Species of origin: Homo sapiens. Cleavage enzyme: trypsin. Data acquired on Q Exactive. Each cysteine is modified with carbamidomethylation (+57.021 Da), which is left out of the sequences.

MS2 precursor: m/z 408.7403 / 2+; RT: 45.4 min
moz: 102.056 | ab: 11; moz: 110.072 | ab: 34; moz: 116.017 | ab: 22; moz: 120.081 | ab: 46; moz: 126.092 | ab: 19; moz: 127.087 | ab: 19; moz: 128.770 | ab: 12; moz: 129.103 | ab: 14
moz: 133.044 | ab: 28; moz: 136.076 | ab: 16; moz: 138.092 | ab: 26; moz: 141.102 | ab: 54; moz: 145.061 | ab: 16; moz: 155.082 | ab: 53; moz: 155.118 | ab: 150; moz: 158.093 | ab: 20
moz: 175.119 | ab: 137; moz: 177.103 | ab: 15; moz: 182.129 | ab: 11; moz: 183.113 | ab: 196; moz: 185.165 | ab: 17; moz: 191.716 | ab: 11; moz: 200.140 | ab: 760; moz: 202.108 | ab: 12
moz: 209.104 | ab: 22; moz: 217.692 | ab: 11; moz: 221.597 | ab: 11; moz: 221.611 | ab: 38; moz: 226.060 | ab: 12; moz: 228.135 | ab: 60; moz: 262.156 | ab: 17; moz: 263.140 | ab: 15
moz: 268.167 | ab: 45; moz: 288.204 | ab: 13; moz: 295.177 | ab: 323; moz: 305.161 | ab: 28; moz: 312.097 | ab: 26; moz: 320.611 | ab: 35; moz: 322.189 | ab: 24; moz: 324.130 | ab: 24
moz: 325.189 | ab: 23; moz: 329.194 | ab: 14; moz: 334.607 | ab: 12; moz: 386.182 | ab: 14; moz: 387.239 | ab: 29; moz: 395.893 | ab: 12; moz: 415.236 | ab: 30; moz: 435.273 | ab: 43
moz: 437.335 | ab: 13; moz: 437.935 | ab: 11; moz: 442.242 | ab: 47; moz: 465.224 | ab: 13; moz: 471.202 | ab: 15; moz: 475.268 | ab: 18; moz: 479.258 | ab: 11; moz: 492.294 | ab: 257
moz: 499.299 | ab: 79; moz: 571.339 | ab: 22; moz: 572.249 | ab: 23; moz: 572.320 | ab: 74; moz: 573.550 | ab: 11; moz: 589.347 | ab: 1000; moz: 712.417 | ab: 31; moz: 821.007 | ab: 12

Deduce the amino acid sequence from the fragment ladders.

Precursor m/z 408.7403, charge 2+, neutral mass 815.466 Da.

y series, C-terminal end first, starting from the mass of water plus a proton (19.018):
y1 175.119: +156.101 = R
y2 288.204: +113.085 = L/I
y3 435.273: +147.069 = F
y4 492.294: +57.021 = G
y5 589.347: +97.053 = P
Last y ion to whole peptide (MH+): 227.13 = a gap consistent with A + R, or L/I + N, or Q + V

b series, N-terminal residue first, counted from a proton (1.007):
b2 228.135: +227.128 = a gap consistent with A + R, or L/I + N, or Q + V
b3 325.189: +97.054 = P

Reading, N- to C-terminus: {227.128}PGFLR (unresolved stretches are given as masses). Mass does not tell L from I, so L stands for either.

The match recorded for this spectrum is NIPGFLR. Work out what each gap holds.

- NI: calculated 227.127, observed 227.128
Peptide mass: 815.465 Da (calculated).

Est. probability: 99%
Fragment assignments: immonium F (120.081), internal PG-CO (127.087), internal PG (155.082), y1-NH3 (158.093), y1 (175.119), a2 (200.140), b2 (228.135), internal IPG (268.167), y2 (288.204), y5(2+) (295.177), b3 (325.189), internal IPGF (415.236), y3 (435.273), y4-NH3 (475.268), y4 (492.294), y5-NH3 (572.320), y5 (589.347)